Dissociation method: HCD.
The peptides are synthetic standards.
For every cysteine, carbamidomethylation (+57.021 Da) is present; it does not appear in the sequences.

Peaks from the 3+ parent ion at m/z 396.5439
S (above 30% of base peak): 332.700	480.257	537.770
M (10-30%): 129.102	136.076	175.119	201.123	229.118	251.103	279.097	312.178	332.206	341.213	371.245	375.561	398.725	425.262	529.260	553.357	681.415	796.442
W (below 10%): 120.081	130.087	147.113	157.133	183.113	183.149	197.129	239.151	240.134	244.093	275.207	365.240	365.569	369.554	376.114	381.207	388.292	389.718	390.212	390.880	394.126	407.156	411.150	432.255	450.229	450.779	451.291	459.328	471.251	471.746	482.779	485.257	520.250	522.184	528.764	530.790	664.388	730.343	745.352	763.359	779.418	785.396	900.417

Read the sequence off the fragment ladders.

The precursor at m/z 396.5439, charge 3+, has a neutral mass of 1186.610 Da.

Beginning at water plus a proton (19.018), read the y ions from the C-terminus:
y1 175.119: +156.101 = R
y2 312.178: +137.059 = H
y3 425.262: +113.084 = L/I
y4 553.357: +128.095 = K
y5 681.415: +128.058 = Q
y6 796.442: +115.027 = D
Final y -> MH+: 391.18 = residues left unassigned

We read the b series from the N-terminus, starting from a proton (1.007):
b2 229.118: +228.111 = a gap (could be D + L/I, or E + V, or M + P, in either order)
b? 763.359: +534.241 = residues left unassigned
MH+ - H2O - last b ion: 406.25 = residues left unassigned

Joining the ladders at b 229.118 and y 796.442: 163.06 = Y

That gives [gap 228.111]YDQKLHR; these steps do not settle the rest. L = Leu or Ile.

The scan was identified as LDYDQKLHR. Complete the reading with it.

LD accounts for the 228.111 gap (calc. 228.111).
Its calculated mass is 1186.609 Da, and the precursor gives 1186.610.

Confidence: 99%
Ions assigned:
136.076 → imm(Y)
175.119 → y1
201.123 → a2
229.118 → b2
244.093 → int DQ
251.103 → int DY-CO
279.097 → int DY
312.178 → y2
332.700 → y5-NH3 2+
341.213 → y5 2+
389.718 → y6-H2O 2+
390.212 → y6-NH3 2+
394.126 → int DYD
398.725 → y6 2+
407.156 → int YDQ
425.262 → y3
471.251 → y7-H2O 2+
471.746 → y7-NH3 2+
480.257 → y7 2+
522.184 → int DYDQ
528.764 → y8-H2O 2+
529.260 → y8-NH3 2+
537.770 → y8 2+
553.357 → y4
664.388 → y5-NH3
681.415 → y5
745.352 → b6-H2O
763.359 → b6
779.418 → y6-NH3
796.442 → y6